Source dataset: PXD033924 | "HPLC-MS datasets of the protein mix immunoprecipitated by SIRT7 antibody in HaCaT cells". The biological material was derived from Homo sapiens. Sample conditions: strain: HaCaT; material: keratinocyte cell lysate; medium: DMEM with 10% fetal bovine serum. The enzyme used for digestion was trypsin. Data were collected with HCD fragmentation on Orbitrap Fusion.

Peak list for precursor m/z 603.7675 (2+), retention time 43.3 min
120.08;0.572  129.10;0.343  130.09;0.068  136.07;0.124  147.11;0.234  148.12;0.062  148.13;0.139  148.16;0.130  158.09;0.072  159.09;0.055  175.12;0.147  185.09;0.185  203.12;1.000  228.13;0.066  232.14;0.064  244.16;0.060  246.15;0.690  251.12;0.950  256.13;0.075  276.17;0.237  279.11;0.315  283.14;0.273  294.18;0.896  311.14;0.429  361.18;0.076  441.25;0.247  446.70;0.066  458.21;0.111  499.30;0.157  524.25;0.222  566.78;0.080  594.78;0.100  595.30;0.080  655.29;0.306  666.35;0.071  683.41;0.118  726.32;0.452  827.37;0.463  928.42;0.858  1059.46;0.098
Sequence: FMTTAMYDAR (near certain)
Theoretical neutral mass: 1205.5209 Da
Backbone bonds with an ion: 9 of 9
From protein: Regulator of nonsense transcripts 1 (UPF1, Q92900)
Precursor neutral mass: 1205.520 Da
Stretches of unproven order: none
Fragment ions: immonium F at 120.08, immonium Y at 136.07, y1-NH3+ at 158.09, y1+ at 175.12, y2+ at 246.15, a2+ at 251.12, b2+ at 279.11, y3+ at 361.18, y4+ at 524.25, y5+ at 655.29, y6+ at 726.32, y7+ at 827.37, y8+ at 928.42, y9+ at 1059.46